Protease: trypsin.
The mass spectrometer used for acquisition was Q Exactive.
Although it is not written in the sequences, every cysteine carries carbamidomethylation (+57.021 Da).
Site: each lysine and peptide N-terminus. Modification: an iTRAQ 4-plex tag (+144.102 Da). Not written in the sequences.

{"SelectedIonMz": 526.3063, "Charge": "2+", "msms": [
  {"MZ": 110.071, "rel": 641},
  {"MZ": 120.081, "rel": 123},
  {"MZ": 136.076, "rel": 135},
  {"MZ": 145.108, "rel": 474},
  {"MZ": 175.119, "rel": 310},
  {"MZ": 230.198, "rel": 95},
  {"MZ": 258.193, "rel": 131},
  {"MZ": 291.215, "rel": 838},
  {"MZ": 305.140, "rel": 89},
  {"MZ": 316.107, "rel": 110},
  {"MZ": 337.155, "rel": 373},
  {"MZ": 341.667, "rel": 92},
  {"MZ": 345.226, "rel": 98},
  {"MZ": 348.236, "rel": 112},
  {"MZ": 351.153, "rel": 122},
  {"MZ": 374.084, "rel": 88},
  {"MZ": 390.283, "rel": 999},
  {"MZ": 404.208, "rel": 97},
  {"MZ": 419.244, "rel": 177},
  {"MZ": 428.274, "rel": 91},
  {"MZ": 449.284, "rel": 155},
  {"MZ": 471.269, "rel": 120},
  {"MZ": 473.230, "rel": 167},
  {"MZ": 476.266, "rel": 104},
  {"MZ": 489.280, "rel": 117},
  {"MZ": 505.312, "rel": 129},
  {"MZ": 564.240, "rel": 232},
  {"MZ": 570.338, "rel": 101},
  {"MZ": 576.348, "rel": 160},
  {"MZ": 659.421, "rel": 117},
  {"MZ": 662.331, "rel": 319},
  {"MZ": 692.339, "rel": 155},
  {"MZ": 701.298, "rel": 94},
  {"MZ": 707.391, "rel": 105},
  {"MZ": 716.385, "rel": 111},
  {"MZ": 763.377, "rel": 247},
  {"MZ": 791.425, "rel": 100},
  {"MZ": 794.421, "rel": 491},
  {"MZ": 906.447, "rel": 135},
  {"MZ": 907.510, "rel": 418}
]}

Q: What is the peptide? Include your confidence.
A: ISMADVK
Match confidence: confident, 99%
Other candidates: n/a

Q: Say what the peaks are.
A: whole tag = 145.108; a1+ = 230.198; b1+ = 258.193; y1+ = 291.215; b2+ = 345.226; y2+ = 390.283; b3+ = 476.266; y3+ = 505.312; y4+ = 576.348; b5+ = 662.331; y5+ = 707.391; y6+ = 794.421

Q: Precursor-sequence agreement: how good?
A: We calculate m/z 526.3066, so the error is -0.6 ppm.

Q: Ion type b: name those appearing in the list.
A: b1, b2, b3 and b5.

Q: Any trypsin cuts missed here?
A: No missed cleavages.

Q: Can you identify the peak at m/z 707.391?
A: What appears at m/z 707.391 is y5+, namely the last 5 residues (MADVK), charge 1+.